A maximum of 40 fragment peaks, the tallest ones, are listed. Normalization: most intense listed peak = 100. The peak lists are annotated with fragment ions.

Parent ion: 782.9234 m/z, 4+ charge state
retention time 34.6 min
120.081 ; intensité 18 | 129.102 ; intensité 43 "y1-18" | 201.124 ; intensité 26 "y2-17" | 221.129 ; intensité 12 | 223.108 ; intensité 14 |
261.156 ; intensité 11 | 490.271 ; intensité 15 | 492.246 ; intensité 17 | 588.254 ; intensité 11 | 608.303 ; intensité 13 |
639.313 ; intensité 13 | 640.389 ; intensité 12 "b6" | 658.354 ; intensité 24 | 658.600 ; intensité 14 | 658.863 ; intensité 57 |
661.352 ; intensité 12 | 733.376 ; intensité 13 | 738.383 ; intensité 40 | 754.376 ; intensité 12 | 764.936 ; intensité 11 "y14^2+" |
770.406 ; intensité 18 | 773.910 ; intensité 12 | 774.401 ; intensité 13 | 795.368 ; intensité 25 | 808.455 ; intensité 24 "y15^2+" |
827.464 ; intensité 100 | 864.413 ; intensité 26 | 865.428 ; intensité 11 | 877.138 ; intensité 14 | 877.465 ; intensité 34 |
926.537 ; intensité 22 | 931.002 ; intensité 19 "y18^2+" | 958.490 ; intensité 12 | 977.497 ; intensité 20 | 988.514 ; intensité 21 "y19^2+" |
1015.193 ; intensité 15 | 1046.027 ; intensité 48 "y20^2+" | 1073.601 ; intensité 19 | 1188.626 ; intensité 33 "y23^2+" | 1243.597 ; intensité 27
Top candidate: VNKGQILATIDDGGMSSQLAQLKTQAELAK (60%)
Observed mass: 3127.664 Da

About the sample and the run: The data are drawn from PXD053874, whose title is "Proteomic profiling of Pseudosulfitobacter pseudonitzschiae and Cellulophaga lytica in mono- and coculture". The study's record names Cellulophaga lytica and Pseudosulfitobacter pseudonitzschiae. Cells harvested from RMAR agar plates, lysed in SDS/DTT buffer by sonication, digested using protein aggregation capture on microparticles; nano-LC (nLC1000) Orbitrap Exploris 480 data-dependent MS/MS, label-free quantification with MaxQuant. Recorded for this sample: material: cells from agar colonies; medium: RMAR agar (1.2% agar). Proteolysis: trypsin. Fragmentation: HCD; instrument: Orbitrap Exploris 480.